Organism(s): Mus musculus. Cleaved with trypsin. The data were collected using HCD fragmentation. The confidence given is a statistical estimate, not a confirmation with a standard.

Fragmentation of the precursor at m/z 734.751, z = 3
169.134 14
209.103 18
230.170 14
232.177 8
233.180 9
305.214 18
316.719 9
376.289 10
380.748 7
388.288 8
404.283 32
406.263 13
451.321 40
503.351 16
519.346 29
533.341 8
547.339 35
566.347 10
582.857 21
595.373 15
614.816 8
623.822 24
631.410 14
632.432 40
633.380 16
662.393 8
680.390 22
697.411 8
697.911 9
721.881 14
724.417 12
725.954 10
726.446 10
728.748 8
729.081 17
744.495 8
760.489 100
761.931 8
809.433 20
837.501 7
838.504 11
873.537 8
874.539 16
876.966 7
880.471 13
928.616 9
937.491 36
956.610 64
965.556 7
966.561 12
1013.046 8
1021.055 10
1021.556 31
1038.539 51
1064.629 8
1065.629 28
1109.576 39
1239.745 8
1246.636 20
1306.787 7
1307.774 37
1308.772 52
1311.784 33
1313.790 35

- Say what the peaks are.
  451.321 -> y1 +K[TMTpro] | 566.347 -> y2 +D | 680.390 -> y3 +N | 809.433 -> y4 +E | 880.471 -> y5 +A | 937.491 -> y6 +G | 1038.539 -> y7 +T | 1109.576 -> y8 +A | 1246.636 -> y9 +H | 623.822 -> y9^2+ | 721.881 -> y11^2+ +PV | 406.263 -> b1 +[TMTpro]-T | 519.346 -> b2 +L | 632.432 -> b3 +L | 760.489 -> b4 +Q | 956.610 -> b6 +PV | 547.339 -> b7^2+ +H | 582.857 -> b8^2+ +A | 633.380 -> b9^2+ +T | 697.411 -> b11^2+ +GA | 761.931 -> b12^2+ +E | 614.816 -> y9-18^2+ | 928.616 -> a6 | 728.748 -> precursor-18^3+ | 729.081 -> precursor-17^3+ | 209.103 -> int. HA | 305.214 -> cleaved tag | 697.911 -> b11^2+ M+1

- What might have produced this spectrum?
  [TMTpro]-TLLQPVHATGAENDK[TMTpro] 99%

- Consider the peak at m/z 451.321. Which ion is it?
  Identity of m/z 451.321: y1 - the last residue (K), charge 1+.